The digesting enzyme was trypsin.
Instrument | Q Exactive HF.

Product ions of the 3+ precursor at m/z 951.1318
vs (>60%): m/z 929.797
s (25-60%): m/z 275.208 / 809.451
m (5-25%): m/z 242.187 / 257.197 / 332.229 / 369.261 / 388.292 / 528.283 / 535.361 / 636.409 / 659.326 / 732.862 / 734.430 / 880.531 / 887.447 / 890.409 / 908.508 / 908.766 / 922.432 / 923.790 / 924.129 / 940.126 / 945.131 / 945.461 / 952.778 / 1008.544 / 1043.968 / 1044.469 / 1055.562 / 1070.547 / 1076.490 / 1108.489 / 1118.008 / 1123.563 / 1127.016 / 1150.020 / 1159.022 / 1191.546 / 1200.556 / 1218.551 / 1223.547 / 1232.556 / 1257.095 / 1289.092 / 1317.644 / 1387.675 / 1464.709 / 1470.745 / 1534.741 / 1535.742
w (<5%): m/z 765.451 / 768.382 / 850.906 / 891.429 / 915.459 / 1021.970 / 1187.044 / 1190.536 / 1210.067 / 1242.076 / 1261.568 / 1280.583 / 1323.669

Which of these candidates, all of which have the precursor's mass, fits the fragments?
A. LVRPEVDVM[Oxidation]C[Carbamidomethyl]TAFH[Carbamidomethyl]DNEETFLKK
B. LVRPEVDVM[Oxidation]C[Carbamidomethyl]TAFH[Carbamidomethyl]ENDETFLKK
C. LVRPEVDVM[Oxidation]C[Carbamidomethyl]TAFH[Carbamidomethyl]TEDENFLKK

A - LVRPEVDVM[Oxidation]C[Carbamidomethyl]TAFH[Carbamidomethyl]DNEETFLKK.

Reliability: highly likely
Labelled peaks:
242.187  internal-LK
257.197  y2-H2O
275.208  y2
369.261  b3
388.292  y3
528.283  b9 2+
535.361  y4
636.409  y5
659.326  y10 2+
732.862  y11 2+
765.451  y6
768.382  y12 2+
809.451  b7
880.531  a8
890.409  y14-NH3 2+
908.508  b8
922.432  b15 2+
929.797  parent-CH4SO 3+
945.131  parent-H2O 3+
945.461  parent-NH3 3+
1008.544  y8
1021.970  y16 2+
1043.968  b17 2+
1044.469  b17 2+ isotope
1055.562  b9
1108.489  b18 2+
1123.563  y9
1150.020  b19-H2O 2+
1159.022  b19 2+
1210.067  y20-CH4SO 2+
1223.547  b20-H2O 2+
1232.556  b20 2+
1242.076  y20 2+
1280.583  b21-NH3 2+
1289.092  b21 2+
1317.644  y10
1323.669  b12-CH4SO
1387.675  b12
1464.709  y11
1470.745  b13-CH4SO
1534.741  b13
1535.742  y12